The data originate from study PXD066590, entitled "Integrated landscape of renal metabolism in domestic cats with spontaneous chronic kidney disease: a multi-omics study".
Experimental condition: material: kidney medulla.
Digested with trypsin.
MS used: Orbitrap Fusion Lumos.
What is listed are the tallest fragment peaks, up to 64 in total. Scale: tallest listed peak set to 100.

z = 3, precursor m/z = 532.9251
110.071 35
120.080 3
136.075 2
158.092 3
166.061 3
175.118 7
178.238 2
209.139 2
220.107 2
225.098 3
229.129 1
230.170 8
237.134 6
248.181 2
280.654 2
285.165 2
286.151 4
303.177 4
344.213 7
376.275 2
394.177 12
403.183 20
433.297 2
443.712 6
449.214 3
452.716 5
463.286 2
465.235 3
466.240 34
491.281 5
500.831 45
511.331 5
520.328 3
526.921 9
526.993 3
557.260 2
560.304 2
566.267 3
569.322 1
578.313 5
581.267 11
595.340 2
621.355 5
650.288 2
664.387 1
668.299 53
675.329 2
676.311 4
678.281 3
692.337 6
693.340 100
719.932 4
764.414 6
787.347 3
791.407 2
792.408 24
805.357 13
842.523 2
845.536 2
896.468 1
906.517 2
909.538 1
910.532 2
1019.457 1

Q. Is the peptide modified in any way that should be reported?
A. Yes, this peptide carries a TMT 6/10/11-plex tag on the N-terminus.

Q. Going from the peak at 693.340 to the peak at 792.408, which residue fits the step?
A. The observed gap, 99.068, agrees with the residue mass of valine (V), 99.068.

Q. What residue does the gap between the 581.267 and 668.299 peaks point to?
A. The separation is 87.032, consistent with serine (S) at residue mass 87.032.

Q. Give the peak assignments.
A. 175.118 y1 +R, 303.177 y3 +GA, 466.240 y4 +Y, 581.267 y5 +D, 668.299 y6 +S, 805.357 y7 +H, 403.183 y7 2+, 452.716 y8 2+ +V, 1019.457 y9 +D, 344.213 b1 +[TMT6plex]-N, 491.281 b2 +F, 578.313 b3 +S, 693.340 b4 +D, 792.408 b5 +V, 465.235 b6 2+ +H, 566.267 b8 2+ +SD, 676.311 b10 2+ +YG, 158.092 y1-NH3, 229.129 y2-NH3, 285.165 y3-H2O, 286.151 y3-NH3, 449.214 y4-NH3, 650.288 y6-H2O, 787.347 y7-H2O, 394.177 y7-H2O 2+, 443.712 y8-H2O 2+, 560.304 b3-H2O, 675.329 b4-H2O, 557.260 b8-H2O 2+, 463.286 a2, 764.414 a5, 526.921 precursor-H2O 3+, 209.139 int(VH-CO), 225.098 int(HS), 237.134 int(VH), 110.071 immonium H, 120.080 immonium F, 136.075 immonium Y, 230.170 intact tag

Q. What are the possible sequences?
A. [TMT6plex]-NFSDVHSDYGAR
Chance of being right: 99%
Lower-ranked matches: nothing close